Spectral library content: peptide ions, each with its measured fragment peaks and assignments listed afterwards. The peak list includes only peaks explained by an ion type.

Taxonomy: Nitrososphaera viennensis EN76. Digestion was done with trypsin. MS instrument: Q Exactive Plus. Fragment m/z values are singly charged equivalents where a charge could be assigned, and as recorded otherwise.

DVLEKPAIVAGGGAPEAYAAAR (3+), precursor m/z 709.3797
848.426 -> 100 (y8)
866.499 -> 18 (b8)
1090.527 -> 17 (y12)
622.332 -> 16 (y6)
187.108 -> 14 (a2)
965.568 -> 12 (b9)
215.100 -> 8 (b2)
1161.567 -> 7 (y13)
1033.502 -> 7 (y11)
551.293 -> 6 (y5)
227.103 -> 6 (int PE)
976.486 -> 6 (y10)
243.109 -> 5 (int AGGG)
753.415 -> 4 (b7)
328.187 -> 4 (b3)
175.119 -> 4 (y1)
199.108 -> 4 (int PE-28)
298.139 -> 4 (int APE)
388.231 -> 4 (y4)
1278.707 -> 4 (b14)
410.275 -> 3 (int KPAI)
457.231 -> 3 (b4)
381.250 -> 3 (int PAIV)
919.464 -> 2 (y9)
282.181 -> 2 (int PAI)
172.072 -> 2 (int GGG)
186.087 -> 2 (int AGG)
243.134 -> 2 (int LE)
1036.608 -> 2 (b10)
Match probability: 0.99

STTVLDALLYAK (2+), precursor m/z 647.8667
272.124 -> 100 (b3-18)
906.530 -> 94 (y8)
793.446 -> 60 (y7)
381.213 -> 37 (y3)
161.092 -> 30 (a2)
371.191 -> 26 (b4-18)
189.087 -> 26 (b2)
171.076 -> 25 (b2-18)
678.417 -> 24 (y6)
413.240 -> 24 (int LDAL)
201.124 -> 24 (y2-17)
1005.598 -> 24 (y9)
300.155 -> 21 (int LDA)
494.298 -> 20 (y4)
1106.648 -> 20 (y10)
218.150 -> 19 (y2)
147.113 -> 17 (y1)
290.134 -> 16 (b3)
129.103 -> 14 (y1-18)
136.076 -> 12 (Y immonium)
389.202 -> 11 (b4)
607.381 -> 11 (y5)
298.213 -> 7 (int ALL)
130.086 -> 7 (y1-17)
361.211 -> 3 (a4)
Match probability: 0.99